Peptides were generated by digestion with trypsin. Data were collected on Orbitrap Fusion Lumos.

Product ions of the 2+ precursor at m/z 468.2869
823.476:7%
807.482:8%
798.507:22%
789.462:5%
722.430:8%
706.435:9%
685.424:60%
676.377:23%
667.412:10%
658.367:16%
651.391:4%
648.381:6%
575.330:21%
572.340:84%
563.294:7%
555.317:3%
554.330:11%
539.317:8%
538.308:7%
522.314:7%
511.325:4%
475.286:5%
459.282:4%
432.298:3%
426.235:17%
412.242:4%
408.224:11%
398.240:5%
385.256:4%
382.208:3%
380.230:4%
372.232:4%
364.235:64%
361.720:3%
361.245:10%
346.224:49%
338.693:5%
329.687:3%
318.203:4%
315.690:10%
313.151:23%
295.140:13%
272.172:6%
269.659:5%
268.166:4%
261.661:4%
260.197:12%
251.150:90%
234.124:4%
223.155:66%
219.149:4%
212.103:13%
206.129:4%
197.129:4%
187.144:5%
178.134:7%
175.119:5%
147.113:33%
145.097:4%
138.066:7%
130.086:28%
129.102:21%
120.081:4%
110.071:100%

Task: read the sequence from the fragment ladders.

The precursor appears at m/z 468.2869 with charge 2+; its neutral mass is 934.559 Da.

y ladder (C-terminus first), start = water + proton (19.018):
y1 147.113: +128.095 = K
y2 260.197: +113.084 = L/I
y3 361.245: +101.048 = T
y4 475.286: +114.041 = N
y5 572.340: +97.054 = P
y6 685.424: +113.084 = L/I
y7 798.507: +113.083 = L/I
Beyond the last y ion, up to the whole peptide (MH+): 137.06 = H

Starting from a proton (1.007), the b series reads from the N-terminus:
b2 251.150: +250.143 = maybe H + L/I; order not shown
b3 364.235: +113.085 = L/I
b5 575.330: +211.095 = maybe N + P; order not shown
b6 676.377: +101.047 = T
b7 789.462: +113.085 = L/I
What is left from the last b ion to MH+ less water: 128.09 = K

Calculated mass 934.560 Da; matched peptide HLIPNTLK. The masses do not tell L from I, so that choice is not read from the ladders.

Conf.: firm
Explained peaks:
110.071  H immonium
129.102  y1-H2O
130.086  y1-NH3
147.113  y1
212.103  int. PN
223.155  a2
251.150  b2
260.197  y2
295.140  int. PNT-H2O
313.151  int. PNT
329.687  b6-H2O 2+
338.693  b6 2+
346.224  b3-H2O
361.245  y3
364.235  b3
426.235  int. IPNT
459.282  parent-H2O 2+
475.286  y4
554.330  y5-H2O
555.317  y5-NH3
572.340  y5
575.330  b5
648.381  a6
658.367  b6-H2O
667.412  y6-H2O
676.377  b6
685.424  y6
789.462  b7
798.507  y7